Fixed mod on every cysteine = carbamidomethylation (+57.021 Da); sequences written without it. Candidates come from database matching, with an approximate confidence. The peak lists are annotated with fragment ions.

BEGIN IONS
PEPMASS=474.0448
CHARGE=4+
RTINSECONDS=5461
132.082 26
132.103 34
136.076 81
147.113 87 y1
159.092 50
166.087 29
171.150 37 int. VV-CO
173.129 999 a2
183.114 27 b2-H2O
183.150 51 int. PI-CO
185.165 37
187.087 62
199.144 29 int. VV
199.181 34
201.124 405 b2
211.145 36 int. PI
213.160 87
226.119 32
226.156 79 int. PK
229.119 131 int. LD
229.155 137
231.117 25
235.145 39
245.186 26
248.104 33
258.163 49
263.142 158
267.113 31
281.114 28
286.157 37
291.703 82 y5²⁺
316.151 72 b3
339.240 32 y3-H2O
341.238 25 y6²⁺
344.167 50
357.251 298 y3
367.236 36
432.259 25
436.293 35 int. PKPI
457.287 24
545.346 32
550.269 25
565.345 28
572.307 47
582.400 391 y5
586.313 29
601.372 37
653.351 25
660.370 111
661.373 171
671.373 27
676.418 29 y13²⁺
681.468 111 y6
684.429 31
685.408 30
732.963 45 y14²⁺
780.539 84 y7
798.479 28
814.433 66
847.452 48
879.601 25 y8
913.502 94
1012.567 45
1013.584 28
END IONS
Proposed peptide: SLDLLDKTGAVVVPKPIK
Estimated probability: 99%
Calculated mass: 1892.1346 Da
Explained intensity: 60%
Bond coverage: 10 of 17
Taxon: Nematostella vectensis
Neutral mass: 1892.150 Da
Peptide ends: one end was not made by the enzyme

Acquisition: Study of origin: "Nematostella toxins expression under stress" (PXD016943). The sample under study is from Nematostella vectensis. Conditions of this sample: material: whole polyps (3 females pooled); strain: North Carolina population; treatment: control (20 °C, normal conditions). Protease used: trypsin. Mass spectrometer Q Exactive, fragmentation HCD.